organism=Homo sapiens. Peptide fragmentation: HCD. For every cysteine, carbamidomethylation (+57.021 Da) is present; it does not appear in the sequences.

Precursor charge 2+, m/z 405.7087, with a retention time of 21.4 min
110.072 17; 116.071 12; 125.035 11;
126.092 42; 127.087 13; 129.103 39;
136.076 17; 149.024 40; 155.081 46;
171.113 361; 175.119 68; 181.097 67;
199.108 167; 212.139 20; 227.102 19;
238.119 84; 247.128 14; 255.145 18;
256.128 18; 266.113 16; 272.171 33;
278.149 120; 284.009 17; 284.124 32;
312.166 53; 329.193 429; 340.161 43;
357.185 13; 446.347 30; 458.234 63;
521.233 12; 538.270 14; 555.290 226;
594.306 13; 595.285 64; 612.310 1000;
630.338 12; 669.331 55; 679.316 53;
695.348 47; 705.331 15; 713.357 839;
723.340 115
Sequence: PTGPEGPR [0.99]
Modified residues: none; Molecular formula: C34H55N11O12; Explained intensity: 87%; Cleavages seen: 7 of 7; Observed mass: 809.403 Da; Order taken from the database: none
Peaks accounted for: {"internal GP-CO": 127.087, "internal GP": 155.081, "a2": 171.113, "y1": 175.119, "b2-H2O": 181.097, "b2": 199.108, "internal PE": 227.102, "b3-H2O": 238.119, "y2-NH3": 255.145, "b3": 256.128, "internal GPE-H2O": 266.113, "y2": 272.171, "y5 2+": 278.149, "internal GPE": 284.124, "y3-NH3": 312.166, "y3": 329.193, "y7 2+": 357.185, "y4": 458.234, "b6-H2O": 521.233, "y5": 555.290, "y6-NH3": 595.285, "y6": 612.310, "y7-H2O": 695.348, "y7": 713.357}